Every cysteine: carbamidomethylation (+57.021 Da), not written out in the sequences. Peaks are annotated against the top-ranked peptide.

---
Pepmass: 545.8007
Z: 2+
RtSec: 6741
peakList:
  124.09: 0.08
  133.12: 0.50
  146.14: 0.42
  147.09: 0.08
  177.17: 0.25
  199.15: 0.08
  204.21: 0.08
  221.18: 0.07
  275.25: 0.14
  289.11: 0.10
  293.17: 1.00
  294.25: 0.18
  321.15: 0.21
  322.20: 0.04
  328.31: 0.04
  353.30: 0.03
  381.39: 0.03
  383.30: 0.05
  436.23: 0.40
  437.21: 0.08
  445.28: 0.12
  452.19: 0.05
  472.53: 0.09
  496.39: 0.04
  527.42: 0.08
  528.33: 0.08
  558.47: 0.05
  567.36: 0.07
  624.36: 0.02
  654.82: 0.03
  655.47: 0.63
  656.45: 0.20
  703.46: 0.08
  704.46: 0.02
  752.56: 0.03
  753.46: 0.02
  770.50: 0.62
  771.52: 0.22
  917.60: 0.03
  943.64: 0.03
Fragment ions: 204.21: y(2) +GK; 275.25: y(3) +A; 445.28: y(5) +GL; 558.47: y(6) +L; 655.47: y(7) +P; 328.31: y(7)^2; 770.50: y(8) +D; 917.60: y(9) +F; 321.15: b(2) +(+26)-FF; 436.23: b(3) +D; 703.46: b(6) +PLG; 752.56: y(8)-H2O; 146.14: a(1); 293.17: a(2); 437.21: b(3) 13C; 656.45: y(7) 13C; 704.46: b(6) 13C; 771.52: y(8) 13C
Proposed peptide: (+26)-FFDPLGLAGK - 0.80
Measured neutral mass: 1089.587 Da

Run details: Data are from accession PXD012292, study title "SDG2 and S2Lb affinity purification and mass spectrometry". The sample is from Arabidopsis thaliana. Conditions of this sample: material: seedlings; time: 10 days old. The proteins underwent trypsin digestion. The instrument in this experiment was Orbitrap Fusion. The fragment scans are low resolution (about ±0.5 m/z).